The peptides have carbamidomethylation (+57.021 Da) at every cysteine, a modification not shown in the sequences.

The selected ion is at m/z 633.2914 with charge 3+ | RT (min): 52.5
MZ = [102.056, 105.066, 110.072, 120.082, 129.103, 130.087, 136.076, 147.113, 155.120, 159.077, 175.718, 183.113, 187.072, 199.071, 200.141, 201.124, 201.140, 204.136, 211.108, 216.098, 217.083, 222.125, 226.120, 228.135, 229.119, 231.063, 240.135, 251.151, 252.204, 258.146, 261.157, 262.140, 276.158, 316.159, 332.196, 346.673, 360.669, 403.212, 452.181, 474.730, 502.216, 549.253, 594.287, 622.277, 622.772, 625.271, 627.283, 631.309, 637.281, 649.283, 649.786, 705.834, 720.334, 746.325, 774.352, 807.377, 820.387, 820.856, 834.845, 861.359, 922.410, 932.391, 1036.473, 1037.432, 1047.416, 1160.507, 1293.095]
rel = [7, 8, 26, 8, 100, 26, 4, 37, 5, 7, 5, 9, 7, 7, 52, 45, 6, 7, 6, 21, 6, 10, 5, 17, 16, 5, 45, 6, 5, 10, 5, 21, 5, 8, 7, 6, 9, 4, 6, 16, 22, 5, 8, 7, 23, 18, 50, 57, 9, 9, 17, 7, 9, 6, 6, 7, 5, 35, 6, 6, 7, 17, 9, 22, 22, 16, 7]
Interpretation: EKN[Deamidated]DIHLDADDPNSADK
Conf.: 0.99
Competing matches: none close
Theoretical neutral mass: 1896.8337 Da
Error: +9.8 ppm
Share of listed intensity explained: 63%
Cleavages seen: 11 of 16
Measured neutral mass: 1896.852 Da
Residues the ladder does not order: E1-K2, N3-D4, P12-A15
Peak labels: 102.056 is a1, 110.072 is imm(H), 129.103 is y1-H2O, 130.087 is y1-NH3, 147.113 is y1, 159.077 is SA internal, 187.072 is DA internal, 201.124 is DI-CO internal, 229.119 is DI internal, 231.063 is N[Deamidated]D internal, 240.135 is b2-H2O, 251.151 is IH internal, 258.146 is b2, 262.140 is y2, 316.159 is y6²⁺, 360.669 is b6-H2O²⁺, 474.730 is b8-H2O²⁺, 625.271 is b11-H2O²⁺, 627.283 is p-H2O³⁺, 631.309 is y6, 649.283 is y12²⁺, 705.834 is y13²⁺, 720.334 is b6-H2O, 746.325 is y7, 820.856 is y15²⁺, 861.359 is y8, 932.391 is y9, 1047.416 is y10, 1160.507 is y11

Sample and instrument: The sample originates from Homo sapiens. The sample: method: Q Exactive, LC-MS/MS. The digest was prepared with trypsin. Ion dissociation was performed by HCD.